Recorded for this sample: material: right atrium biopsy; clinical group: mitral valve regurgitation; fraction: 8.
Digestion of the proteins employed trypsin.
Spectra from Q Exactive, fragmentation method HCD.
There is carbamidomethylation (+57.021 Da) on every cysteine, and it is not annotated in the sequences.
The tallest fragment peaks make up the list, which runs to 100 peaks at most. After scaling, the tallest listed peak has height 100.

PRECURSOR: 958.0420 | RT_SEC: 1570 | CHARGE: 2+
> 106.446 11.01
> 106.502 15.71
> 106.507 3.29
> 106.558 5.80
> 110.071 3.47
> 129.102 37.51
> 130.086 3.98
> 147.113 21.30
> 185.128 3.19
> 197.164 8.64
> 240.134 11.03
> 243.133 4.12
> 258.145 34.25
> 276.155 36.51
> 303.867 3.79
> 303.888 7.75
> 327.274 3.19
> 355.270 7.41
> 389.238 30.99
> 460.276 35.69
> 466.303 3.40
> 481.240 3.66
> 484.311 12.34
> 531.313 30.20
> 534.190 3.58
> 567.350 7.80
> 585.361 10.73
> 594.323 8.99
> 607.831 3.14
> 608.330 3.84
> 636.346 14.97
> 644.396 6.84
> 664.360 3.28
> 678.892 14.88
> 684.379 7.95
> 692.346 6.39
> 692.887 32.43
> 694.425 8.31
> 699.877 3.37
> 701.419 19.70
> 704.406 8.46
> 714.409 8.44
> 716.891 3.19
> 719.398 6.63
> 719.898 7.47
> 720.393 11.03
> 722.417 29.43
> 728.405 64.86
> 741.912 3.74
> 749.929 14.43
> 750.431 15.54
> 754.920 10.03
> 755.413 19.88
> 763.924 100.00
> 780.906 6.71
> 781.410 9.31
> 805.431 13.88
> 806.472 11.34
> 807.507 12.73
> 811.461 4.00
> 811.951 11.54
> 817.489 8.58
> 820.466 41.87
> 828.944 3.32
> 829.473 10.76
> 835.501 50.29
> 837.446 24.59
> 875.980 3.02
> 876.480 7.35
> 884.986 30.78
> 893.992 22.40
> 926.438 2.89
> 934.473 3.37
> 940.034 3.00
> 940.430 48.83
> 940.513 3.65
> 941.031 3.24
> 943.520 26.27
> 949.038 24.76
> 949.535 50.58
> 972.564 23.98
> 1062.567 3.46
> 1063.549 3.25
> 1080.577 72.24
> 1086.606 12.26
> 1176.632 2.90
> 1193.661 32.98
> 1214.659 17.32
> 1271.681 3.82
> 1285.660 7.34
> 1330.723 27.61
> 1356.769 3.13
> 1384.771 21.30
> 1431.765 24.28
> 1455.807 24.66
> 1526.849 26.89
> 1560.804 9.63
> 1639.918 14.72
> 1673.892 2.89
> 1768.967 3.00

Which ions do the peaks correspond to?
110.071 -> Imm-H | 129.102 -> y1-18 | 130.086 -> y1-17 | 147.113 -> y1 | 185.128 -> internal LA | 243.133 -> internal LE | 258.145 -> y2-18 | 276.155 -> y2 | 327.274 -> a3 | 355.270 -> b3 | 389.238 -> y3 | 460.276 -> y4 | 466.303 -> b4-18 | 481.240 -> internal LETH | 484.311 -> b4 | 531.313 -> y5 | 567.350 -> b5-18 | 585.361 -> b5 | 607.831 -> b10(2+) | 608.330 -> b10(2+) isotope | 636.346 -> b11(2+) | 644.396 -> y6 | 692.887 -> b12(2+) | 694.425 -> a6 | 701.419 -> y7 | 704.406 -> b6-18 | 719.398 -> b13-18(2+) | 719.898 -> b13-17(2+) | 720.393 -> b13-17(2+) isotope | 722.417 -> b6 | 728.405 -> b13(2+) | 754.920 -> b14-18(2+) | 755.413 -> b14-17(2+) | 763.924 -> b14(2+) | 780.906 -> y14(2+) | 781.410 -> y14(2+) isotope | 807.507 -> a7 | 811.461 -> y8-18 | 811.951 -> b15-17(2+) | 817.489 -> b7-18 | 820.466 -> b15(2+) | 828.944 -> y15-17(2+) | 829.473 -> y8 | 835.501 -> b7 | 837.446 -> y15(2+) | 875.980 -> b16-18(2+) | 876.480 -> b16-17(2+) | 884.986 -> b16(2+) | 893.992 -> y16(2+) | 943.520 -> y9 | 949.038 -> parent-18(2+) | 949.535 -> parent-17(2+) | 972.564 -> b8 | 1062.567 -> y10-18 | 1063.549 -> y10-17 | 1080.577 -> y10 | 1086.606 -> b9 | 1176.632 -> y11-17 | 1193.661 -> y11 | 1214.659 -> b10 | 1271.681 -> b11 | 1330.723 -> y12 | 1356.769 -> a12 | 1384.771 -> b12 | 1431.765 -> y13 | 1455.807 -> b13 | 1526.849 -> b14 | 1560.804 -> y14 | 1639.918 -> b15 | 1673.892 -> y15 | 1768.967 -> b16

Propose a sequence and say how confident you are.
  KLLETHIHNQGLAAIEK (99%)